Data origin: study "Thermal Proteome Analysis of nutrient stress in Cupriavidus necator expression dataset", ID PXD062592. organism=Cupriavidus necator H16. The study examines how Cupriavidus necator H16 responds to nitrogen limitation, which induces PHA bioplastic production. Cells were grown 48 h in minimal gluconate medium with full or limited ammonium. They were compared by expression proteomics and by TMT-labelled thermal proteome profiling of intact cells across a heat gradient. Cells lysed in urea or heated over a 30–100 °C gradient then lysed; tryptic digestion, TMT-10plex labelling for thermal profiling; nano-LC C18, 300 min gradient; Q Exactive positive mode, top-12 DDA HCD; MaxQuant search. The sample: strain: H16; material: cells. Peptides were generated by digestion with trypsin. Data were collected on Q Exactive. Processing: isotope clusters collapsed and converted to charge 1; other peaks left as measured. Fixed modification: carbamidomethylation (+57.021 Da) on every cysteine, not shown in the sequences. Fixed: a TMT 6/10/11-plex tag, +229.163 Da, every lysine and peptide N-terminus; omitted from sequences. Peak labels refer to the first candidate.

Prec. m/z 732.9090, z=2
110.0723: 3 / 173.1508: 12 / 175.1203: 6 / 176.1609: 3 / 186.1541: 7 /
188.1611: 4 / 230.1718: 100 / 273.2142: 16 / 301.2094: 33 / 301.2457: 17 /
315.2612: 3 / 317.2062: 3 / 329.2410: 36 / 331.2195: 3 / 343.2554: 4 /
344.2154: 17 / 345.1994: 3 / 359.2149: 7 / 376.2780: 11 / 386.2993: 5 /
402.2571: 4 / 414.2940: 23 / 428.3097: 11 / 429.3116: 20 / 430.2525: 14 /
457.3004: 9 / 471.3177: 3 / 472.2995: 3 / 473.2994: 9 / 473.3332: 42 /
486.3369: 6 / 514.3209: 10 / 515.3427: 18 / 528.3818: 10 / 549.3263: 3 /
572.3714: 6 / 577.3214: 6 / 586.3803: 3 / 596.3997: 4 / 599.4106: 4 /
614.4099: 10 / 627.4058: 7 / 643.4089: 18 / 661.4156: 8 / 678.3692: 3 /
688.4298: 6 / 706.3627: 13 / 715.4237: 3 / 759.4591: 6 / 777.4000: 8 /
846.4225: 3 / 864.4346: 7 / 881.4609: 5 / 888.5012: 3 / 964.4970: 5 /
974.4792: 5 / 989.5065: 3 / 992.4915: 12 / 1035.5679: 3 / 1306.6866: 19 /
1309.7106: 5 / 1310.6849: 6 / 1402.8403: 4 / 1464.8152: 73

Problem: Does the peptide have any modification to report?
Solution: None to report.

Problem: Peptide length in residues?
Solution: It has 9 residues.

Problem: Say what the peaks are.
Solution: 376.28 y1 +K, 473.33 y2 +P, 688.43 y4 +SQ, 759.46 y5 +A, 888.50 y6 +E, 1035.57 y7 +F, 301.21 b1 +A, 430.25 b2 +E, 577.32 b3 +F, 706.36 b4 +E, 777.40 b5 +A, 864.43 b6 +S, 992.49 b7 +Q, 846.42 b6-H2O, 974.48 b7-H2O, 273.21 a1, 402.26 a2, 549.33 a3, 678.37 a4, 964.50 a7, 1464.82 precursor, 230.17 cleaved tag

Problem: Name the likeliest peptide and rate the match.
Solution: AEFEASQPK (99%)

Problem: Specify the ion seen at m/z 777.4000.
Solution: Peak at m/z 777.4000, assigned b5: the first 5 residues (AEFEA), charge 1+.